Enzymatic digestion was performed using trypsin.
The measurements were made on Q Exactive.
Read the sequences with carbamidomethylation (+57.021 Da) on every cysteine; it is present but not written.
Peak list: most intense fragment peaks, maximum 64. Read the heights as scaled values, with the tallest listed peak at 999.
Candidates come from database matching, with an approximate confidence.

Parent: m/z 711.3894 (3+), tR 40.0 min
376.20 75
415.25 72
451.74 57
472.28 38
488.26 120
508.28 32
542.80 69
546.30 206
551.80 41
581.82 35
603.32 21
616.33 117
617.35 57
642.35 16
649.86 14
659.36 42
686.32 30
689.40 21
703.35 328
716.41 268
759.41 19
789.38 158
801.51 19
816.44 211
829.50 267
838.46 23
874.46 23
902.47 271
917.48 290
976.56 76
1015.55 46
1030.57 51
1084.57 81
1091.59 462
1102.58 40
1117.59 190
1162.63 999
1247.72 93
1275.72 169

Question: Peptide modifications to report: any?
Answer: Yes. On the peptide: oxidation on M1.

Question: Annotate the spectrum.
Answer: y_4 (488.26), y_5 (616.33), y_6 (703.35), y_7 (816.44), y_8 (917.48), y_9 (1030.57), y_10 (1117.59), b_5 (603.32), b_7 (789.38), b_8 (902.47), b_8++ (451.74), b_9 (1015.55), b_9++ (508.28), b_10 (1102.58), b_10++ (551.80), y_6-NH3 (686.32), b_10-H2O (1084.57), b_10-H2O++ (542.80), b_12-H2O++ (649.86)

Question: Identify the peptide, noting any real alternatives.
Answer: M[Oxidation]LKDVGELLSLTLSQAQNR
ID confidence: almost certain
Other possibilities: n/a

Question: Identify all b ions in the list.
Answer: b5, b7, b8, b9 and b10.